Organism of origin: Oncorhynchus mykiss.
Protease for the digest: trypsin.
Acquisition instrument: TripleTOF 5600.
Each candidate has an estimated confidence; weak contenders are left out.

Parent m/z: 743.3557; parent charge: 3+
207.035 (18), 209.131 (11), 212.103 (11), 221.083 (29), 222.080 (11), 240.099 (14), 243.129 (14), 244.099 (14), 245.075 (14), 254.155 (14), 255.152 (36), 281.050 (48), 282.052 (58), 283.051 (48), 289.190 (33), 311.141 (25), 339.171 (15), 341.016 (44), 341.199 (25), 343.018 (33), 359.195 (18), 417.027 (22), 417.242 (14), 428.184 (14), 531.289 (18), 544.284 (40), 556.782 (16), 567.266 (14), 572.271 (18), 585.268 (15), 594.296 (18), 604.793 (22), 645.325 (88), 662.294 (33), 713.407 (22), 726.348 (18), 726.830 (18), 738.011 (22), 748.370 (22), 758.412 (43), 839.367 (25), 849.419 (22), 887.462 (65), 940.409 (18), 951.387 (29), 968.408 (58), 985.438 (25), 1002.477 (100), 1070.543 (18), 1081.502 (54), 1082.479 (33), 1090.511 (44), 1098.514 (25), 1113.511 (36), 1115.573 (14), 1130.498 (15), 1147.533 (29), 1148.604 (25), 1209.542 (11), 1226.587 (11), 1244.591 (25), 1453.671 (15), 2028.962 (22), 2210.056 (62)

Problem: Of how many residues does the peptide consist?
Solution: It has 19 residues.

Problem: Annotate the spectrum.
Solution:
m/z 1002.477: y9
m/z 645.325: y6
m/z 887.462: y8
m/z 968.408: b8-NH3
m/z 1081.502: b9-NH3
m/z 758.412: y7
m/z 1113.511: y10-NH3
m/z 662.294: b11-H2O^2+
m/z 289.190: y3
m/z 311.141: b3-NH3
m/z 839.367: b7-NH3
m/z 985.438: b8
m/z 1098.514: b9
m/z 2028.962: y17
m/z 604.793: b10-H2O^2+
m/z 726.830: b12-H2O^2+
m/z 531.289: y5
m/z 585.268: b5
m/z 245.075: internal-DE
m/z 417.242: y4
m/z 1226.587: b10
m/z 1209.542: b10-NH3

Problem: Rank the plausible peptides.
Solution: QAQQERDELQDEINNQAAK
ID confidence: 0.99
Competing matches: n/a

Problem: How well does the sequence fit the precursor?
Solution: Expected m/z 743.3561; deviation -0.6 ppm.

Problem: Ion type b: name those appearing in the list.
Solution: b5, b8, b9 and b10.

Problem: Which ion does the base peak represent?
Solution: Peak m/z 1002.477 -> y9: the last 9 residues (DEINNQAAK), charge 1+.